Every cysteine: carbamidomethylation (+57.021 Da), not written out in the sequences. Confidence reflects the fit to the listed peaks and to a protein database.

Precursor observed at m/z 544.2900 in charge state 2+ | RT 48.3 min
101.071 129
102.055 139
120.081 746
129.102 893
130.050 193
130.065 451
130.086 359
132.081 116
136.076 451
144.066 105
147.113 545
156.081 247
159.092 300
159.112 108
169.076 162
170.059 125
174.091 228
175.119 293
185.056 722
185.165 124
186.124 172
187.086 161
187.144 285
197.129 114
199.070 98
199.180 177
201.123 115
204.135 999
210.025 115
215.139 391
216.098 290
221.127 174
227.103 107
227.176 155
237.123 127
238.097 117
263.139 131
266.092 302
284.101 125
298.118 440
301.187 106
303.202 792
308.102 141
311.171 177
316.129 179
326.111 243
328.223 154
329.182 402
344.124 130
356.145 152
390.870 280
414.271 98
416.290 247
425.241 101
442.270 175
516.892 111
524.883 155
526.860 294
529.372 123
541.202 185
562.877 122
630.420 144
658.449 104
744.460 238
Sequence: (ac)-DWNTLIVGK
Match confidence: 0.90
Mods: acetylation on the N-terminus
Elemental formula: C50H78N12O15
Calculated monoisotopic mass: 1086.5710 Da
Protein: Protein arginine N-methyltransferase 5 (PRMT5, O14744)
Protein positions: 77-85
Species: Homo sapiens
Neutral mass: 1086.565 Da
Order not shown by the fragments: D1-W2
Annotation: 147.113 [y1 +K], 204.135 [y2 +G], 303.202 [y3 +V], 416.290 [y4 +I], 529.372 [y5 +L], 630.420 [y6 +T], 744.460 [y7 +N], 344.124 [b2 +(ac)-DW], 129.102 [y1-18], 130.086 [y1-17], 186.124 [y2-18], 326.111 [b2-18], 541.202 [b4-18], 130.050 [a1], 316.129 [a2], 311.171 [internal NTL-18], 328.223 [internal TLI], 329.182 [internal NTL], 442.270 [internal NTLI], 159.092 [immonium W]

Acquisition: Sample species: Homo sapiens. Sample conditions: material: ejaculated spermatozoa. Proteins were cut into peptides with trypsin. The technique used to fragment the peptides was HCD.